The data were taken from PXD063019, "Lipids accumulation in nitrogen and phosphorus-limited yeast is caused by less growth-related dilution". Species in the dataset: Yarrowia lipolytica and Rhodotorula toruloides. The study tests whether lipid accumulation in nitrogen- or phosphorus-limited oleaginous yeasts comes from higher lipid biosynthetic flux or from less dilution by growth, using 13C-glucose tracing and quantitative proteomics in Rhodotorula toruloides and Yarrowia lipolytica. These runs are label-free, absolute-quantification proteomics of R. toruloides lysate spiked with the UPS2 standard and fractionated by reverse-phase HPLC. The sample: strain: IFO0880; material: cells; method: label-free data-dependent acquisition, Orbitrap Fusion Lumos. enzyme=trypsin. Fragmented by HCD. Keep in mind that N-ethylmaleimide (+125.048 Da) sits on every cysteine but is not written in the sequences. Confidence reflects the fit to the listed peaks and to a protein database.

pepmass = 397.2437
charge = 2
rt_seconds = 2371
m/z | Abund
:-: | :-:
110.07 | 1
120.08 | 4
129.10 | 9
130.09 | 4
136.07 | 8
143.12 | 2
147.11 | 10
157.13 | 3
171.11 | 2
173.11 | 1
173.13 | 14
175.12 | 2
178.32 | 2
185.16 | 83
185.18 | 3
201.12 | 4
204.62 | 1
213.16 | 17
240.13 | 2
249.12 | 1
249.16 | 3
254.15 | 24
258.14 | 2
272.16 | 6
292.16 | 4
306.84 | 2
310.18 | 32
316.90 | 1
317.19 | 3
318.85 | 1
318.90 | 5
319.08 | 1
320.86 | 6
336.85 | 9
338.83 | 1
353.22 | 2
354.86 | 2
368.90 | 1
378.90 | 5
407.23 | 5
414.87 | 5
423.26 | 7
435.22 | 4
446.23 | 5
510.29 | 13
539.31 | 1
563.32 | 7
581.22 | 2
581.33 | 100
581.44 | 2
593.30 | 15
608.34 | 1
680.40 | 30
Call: LVASLYK
ID confidence: almost certain, 99%
PTMs: none
Chemical formula: C38H64N8O10
Error: -2.1 ppm
Intensity explained: 80%
Backbone bonds with an ion: 6 of 6
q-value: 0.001
Order not shown by the fragments: none
Explained peaks: 129.10 (y1-H2O), 130.09 (y1-NH3), 136.07 (Imm-Y), 143.12 (int VA-CO), 147.11 (y1), 171.11 (int VA), 173.13 (int SL-CO), 185.16 (a2), 201.12 (int SL), 213.16 (b2), 240.13 (int VAS-H2O), 254.15 (int ASL-H2O), 258.14 (int VAS), 272.16 (int ASL), 292.16 (y2-H2O), 310.18 (y2), 353.22 (b4-H2O), 423.26 (y3), 435.22 (int ASLY), 510.29 (y4), 563.32 (y5-H2O), 581.33 (y5), 680.40 (y6)